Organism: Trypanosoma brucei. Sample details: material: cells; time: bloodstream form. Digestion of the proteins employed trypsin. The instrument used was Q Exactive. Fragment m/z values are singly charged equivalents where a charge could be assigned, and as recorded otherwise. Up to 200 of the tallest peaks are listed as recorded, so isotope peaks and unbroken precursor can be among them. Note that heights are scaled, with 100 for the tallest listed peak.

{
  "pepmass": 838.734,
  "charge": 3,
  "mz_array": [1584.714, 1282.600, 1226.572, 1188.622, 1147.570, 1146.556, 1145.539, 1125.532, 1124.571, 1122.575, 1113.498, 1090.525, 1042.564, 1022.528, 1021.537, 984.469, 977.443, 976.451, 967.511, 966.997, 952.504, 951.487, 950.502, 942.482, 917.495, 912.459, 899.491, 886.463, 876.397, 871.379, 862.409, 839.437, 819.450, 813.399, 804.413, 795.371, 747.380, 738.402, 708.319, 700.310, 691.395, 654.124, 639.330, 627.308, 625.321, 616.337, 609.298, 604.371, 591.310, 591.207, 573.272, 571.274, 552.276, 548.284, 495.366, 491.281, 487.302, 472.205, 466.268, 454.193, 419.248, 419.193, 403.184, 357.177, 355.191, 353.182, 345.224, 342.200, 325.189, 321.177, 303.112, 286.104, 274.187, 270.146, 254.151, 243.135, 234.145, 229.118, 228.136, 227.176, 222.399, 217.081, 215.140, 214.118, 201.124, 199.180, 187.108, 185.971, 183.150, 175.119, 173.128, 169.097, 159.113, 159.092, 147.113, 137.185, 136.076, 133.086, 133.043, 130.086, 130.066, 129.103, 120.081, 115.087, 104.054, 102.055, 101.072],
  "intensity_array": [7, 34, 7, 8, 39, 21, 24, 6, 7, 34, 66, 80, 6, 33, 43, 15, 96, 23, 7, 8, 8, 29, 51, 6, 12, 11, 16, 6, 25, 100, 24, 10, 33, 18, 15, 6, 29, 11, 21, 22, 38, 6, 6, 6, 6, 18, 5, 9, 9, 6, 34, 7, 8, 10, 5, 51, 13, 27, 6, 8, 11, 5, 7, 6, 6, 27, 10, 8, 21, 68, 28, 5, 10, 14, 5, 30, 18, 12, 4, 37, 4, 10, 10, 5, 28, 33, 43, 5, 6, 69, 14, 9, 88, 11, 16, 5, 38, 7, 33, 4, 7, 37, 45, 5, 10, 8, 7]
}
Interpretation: SVSSEVELVC[+57.0215]AAC[+57.0215]TAMQSLGLSSK
Certainty: 99%
Mods: carbamidomethylation on C10 and carbamidomethylation on C13
Monoisotopic mass: 2513.1812 Da
Backbone bonds with an ion: 14 of 23
Precursor neutral mass: 2513.180 Da
Identified fragments: a2+ = 159.113; b10+ = 1090.525; y3+ = 321.177; y5+ = 491.281; y9+ = 950.502; y10+ = 1021.537; b2+ = 187.108; y7+ = 691.395; y1-H2O+ = 129.103; y12+ = 1282.600; y11+ = 1122.575; y8+ = 819.450; C(cam) immonium = 133.043; internal C[+57.0215]AA = 303.112; b5-H2O+ = 472.205; b7-H2O+ = 700.310; y2+ = 234.145; b8-H2O+ = 813.399; y1+ = 147.113; b9-H2O+ = 912.459; M immonium = 104.054; y6+ = 604.371; b2-H2O+ = 169.097; internal VEL = 342.200; E immonium = 102.055; Q immonium = 101.072; internal VSSE = 403.184; y15+ = 1584.714; b6-H2O+ = 571.274; y1-NH3+ = 130.086